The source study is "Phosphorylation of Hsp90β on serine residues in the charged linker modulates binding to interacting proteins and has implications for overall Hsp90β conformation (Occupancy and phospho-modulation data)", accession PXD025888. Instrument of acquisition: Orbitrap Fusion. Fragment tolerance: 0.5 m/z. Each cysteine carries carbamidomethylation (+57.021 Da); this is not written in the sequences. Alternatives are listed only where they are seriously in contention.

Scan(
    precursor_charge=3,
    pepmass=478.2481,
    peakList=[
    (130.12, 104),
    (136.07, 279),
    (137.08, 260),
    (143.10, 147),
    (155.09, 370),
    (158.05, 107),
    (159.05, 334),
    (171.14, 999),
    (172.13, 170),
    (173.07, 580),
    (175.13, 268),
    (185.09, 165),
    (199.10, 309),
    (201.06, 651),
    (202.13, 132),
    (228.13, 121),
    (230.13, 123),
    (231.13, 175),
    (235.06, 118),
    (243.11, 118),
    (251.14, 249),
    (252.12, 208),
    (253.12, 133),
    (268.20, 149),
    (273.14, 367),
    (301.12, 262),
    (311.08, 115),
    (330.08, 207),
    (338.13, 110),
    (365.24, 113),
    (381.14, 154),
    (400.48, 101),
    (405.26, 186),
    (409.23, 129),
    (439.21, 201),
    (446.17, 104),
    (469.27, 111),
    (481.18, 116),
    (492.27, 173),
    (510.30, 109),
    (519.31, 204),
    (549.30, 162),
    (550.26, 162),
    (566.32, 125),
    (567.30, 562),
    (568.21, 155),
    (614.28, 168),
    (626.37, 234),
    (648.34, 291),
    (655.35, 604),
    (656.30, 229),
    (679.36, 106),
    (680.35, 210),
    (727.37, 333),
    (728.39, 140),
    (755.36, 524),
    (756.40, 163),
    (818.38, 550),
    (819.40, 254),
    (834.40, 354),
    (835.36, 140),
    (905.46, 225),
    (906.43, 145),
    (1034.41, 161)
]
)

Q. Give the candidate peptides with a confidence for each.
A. VVAEEAWENHLK(+8.01) (almost certain, 99%)

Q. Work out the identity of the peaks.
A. y1 155.09 | imm(W) 159.05 | a2 171.14 | b2 199.10 | y2-NH3 251.14 | y2 268.20 | y3 405.26 | y4 519.31 | y5 648.34 | y6 834.40 | y6 M+1 835.36 | y7 905.46 | y7 M+1 906.43 | y8 1034.41

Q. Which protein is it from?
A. Ubiquitin carboxyl-terminal hydrolase 15 (USP15, Q9Y4E8), residues 417 to 428.